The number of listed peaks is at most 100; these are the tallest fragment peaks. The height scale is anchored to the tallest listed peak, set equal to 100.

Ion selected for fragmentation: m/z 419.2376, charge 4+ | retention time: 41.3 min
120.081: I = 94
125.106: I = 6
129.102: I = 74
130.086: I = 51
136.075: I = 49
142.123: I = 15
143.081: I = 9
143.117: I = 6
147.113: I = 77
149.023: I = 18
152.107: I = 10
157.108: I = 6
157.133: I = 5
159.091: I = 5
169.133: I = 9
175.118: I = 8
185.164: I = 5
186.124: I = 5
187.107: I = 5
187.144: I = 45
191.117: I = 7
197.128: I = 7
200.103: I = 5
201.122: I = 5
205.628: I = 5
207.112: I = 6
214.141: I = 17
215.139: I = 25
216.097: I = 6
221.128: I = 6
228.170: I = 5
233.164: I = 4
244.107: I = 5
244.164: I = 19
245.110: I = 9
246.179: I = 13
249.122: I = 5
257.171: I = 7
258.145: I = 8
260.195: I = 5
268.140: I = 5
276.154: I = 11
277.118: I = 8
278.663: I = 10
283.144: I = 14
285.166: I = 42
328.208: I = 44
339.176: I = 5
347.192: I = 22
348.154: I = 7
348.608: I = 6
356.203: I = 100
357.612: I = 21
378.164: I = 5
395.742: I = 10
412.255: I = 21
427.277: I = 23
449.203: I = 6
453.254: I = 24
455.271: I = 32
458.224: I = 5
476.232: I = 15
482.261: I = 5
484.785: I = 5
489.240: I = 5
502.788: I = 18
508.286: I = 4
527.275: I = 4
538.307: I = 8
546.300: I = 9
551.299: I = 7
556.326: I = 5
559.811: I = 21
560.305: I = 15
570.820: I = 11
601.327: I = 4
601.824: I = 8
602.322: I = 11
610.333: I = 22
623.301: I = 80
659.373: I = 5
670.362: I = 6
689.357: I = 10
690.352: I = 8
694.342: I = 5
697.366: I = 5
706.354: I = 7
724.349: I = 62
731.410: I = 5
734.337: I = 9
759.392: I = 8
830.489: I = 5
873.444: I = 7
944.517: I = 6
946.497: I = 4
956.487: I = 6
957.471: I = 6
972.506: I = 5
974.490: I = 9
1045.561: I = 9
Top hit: RQAVTNVDRTISSVK
ID confidence: leaning, 65%
Alternatives: RQAVTNVDRTLSSVK [doubtful, 35%]
I/L variants: identical fragment masses.
Measured neutral mass: 1672.921 Da
Ion assignments (best match):
b3	356.203
y1	147.113
y1-H2O	129.102
y1-NH3	130.086
a3	328.208
b2	285.166
b4	455.271
y8^2	453.254
a4	427.277
y11^2	610.333
y10^2	559.811
y9^2	502.788
y2	246.179
y11-NH3^2 13C	602.322
y7^2	395.742
b5^2	278.663
y11-NH3^2	601.824
b5-H2O	538.307
a2	257.171
y10-NH3^2	551.299
b6	670.362
b2-NH3	268.140
b3-NH3	339.176
y2-H2O	228.170
y11-H2O^2	601.327

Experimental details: The sample: organism: Homo sapiens; material: dental calculus (archaeological). enzyme=trypsin. Acquisition: HCD on Q Exactive Plus.